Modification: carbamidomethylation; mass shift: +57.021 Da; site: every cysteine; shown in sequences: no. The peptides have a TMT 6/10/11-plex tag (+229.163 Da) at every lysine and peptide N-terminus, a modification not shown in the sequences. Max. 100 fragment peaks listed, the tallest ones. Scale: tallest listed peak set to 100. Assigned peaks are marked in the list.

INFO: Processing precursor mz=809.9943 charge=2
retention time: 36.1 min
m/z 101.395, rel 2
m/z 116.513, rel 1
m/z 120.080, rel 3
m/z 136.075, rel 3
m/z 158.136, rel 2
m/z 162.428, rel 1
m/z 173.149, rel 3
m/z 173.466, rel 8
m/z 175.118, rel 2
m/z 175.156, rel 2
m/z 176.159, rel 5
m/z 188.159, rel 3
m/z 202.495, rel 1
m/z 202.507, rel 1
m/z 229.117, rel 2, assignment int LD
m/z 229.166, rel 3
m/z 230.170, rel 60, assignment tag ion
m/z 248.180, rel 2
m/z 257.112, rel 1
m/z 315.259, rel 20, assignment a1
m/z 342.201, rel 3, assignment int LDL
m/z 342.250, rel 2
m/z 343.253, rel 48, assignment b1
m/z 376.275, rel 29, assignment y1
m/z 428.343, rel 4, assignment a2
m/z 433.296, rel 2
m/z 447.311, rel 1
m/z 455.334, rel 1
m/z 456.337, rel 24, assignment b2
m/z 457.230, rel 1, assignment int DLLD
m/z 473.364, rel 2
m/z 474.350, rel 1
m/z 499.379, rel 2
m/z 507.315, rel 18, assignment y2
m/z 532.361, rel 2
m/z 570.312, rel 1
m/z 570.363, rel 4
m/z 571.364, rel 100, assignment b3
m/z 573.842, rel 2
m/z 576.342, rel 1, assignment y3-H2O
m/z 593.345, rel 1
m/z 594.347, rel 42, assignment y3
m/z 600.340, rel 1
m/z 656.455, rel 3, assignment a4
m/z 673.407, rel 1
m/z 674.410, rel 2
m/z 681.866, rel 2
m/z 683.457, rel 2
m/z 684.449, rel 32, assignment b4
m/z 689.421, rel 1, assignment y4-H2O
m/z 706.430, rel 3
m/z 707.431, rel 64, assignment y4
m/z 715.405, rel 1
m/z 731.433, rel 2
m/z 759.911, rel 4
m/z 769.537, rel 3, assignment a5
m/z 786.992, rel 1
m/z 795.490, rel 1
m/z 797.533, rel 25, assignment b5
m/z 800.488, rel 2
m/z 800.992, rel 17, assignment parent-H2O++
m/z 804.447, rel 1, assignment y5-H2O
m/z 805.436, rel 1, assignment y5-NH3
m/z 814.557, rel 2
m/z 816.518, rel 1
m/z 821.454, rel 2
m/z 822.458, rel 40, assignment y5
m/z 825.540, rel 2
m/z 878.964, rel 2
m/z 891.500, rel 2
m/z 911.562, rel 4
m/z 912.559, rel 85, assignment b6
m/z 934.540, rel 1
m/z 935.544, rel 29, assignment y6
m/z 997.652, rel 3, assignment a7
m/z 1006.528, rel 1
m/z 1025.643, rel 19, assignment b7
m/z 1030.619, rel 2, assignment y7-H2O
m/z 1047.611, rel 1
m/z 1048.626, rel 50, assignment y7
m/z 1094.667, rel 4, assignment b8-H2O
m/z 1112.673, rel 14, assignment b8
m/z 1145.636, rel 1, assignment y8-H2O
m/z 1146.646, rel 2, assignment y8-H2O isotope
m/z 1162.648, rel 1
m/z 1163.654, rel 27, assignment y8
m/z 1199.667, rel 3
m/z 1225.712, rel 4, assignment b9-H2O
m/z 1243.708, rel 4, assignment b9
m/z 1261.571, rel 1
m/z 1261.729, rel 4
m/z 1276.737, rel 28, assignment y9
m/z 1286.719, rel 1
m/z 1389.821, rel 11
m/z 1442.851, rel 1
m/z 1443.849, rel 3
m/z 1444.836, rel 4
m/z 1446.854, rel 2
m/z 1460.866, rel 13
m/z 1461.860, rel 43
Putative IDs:
1. LLDLLDISMK (99%)
Modifications: only the fixed ones
Chemical formula: C68[13C]8H133N13[15N]2O20S
Calculated monoisotopic mass: 1617.9781 Da
Share of listed intensity explained: 81%
Protein match: Guanine nucleotide exchange factor synembryn-like protein (CTHT_0058870, G0SCZ0)
Neutral mass: 1617.974 Da

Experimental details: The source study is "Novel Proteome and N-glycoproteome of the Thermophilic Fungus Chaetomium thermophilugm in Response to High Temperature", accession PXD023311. Sample origin: Thermochaetoides thermophila. Protease for the digest: trypsin. The measurements used Q Exactive Plus as the mass spectrometer and HCD for fragmentation.